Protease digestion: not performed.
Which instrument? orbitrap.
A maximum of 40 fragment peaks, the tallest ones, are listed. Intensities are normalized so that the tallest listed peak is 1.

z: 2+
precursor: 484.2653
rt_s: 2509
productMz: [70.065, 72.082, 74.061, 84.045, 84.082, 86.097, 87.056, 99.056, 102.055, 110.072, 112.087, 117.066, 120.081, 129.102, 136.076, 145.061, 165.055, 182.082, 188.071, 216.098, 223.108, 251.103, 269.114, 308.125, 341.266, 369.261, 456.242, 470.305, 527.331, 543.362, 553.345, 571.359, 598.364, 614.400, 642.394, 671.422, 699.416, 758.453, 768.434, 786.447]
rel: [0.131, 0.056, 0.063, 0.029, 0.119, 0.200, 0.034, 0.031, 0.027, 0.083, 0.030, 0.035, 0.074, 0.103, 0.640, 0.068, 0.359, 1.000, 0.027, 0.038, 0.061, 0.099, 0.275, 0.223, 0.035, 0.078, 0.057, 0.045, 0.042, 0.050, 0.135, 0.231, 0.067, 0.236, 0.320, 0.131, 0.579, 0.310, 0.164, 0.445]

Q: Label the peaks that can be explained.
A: [(72.08, "imm V"), (74.06, "imm T"), (86.10, "imm L/I"), (112.09, "imm R-NH3"), (117.07, "GS-CO internal"), (136.08, "imm Y"), (145.06, "GS internal"), (182.08, "y1"), (216.10, "AGS internal"), (251.10, "y2-H2O"), (269.11, "y2"), (308.13, "y3-H2O"), (341.27, "a3"), (369.26, "b3"), (470.31, "b4"), (543.36, "a5"), (553.35, "b5-H2O"), (571.36, "b5"), (614.40, "a6"), (642.39, "b6"), (671.42, "a7"), (699.42, "b7"), (758.45, "a8"), (768.43, "b8-H2O"), (786.45, "b8")]

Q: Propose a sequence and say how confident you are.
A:
1. RVLTTAGSY (secure)

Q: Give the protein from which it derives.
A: AP-1 complex subunit gamma-1 (AP1G1, O43747), residues 424 to 432.

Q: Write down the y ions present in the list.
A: y1 and y2.

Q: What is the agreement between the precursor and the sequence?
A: Theoretical m/z = 484.2640, thus error = +2.7 ppm.

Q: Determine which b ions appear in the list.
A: b3, b4, b5, b6, b7 and b8.